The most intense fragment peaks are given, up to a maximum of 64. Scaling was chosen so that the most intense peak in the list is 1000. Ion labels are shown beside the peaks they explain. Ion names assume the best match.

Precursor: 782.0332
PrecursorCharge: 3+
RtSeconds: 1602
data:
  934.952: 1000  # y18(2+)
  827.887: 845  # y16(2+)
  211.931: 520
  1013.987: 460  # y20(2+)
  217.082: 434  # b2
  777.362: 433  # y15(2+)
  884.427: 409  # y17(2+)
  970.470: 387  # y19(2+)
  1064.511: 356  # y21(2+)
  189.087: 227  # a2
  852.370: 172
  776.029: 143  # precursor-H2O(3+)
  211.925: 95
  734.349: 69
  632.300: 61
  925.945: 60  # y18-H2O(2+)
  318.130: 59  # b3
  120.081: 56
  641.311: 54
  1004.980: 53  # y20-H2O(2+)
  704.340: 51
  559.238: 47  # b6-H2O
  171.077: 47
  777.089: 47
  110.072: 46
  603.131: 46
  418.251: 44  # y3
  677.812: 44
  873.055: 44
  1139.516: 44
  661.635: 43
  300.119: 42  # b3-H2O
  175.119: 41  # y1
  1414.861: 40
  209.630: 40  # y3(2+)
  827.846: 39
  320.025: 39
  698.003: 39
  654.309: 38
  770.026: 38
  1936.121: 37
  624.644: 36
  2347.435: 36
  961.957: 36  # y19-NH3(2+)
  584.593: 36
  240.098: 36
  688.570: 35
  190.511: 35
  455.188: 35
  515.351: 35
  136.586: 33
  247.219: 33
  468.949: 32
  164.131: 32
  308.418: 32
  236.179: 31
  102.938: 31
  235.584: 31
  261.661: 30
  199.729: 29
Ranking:
#1 SETSATLTSNSTTGTSIGDDSRR | strong
Modified residues: none; Chemical formula: C90H154N30O43; Calculated monoisotopic mass: 2343.0786 Da; Precursor error: -0.4 ppm; Explained intensity: 69%; Cleavages seen: 9 of 22; Measured neutral mass: 2343.078 Da

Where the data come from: Species of origin: Homo sapiens. Sample conditions: strain: U2OS; material: cells; method: Q Exactive HF; fraction: F2. Frag. method: HCD.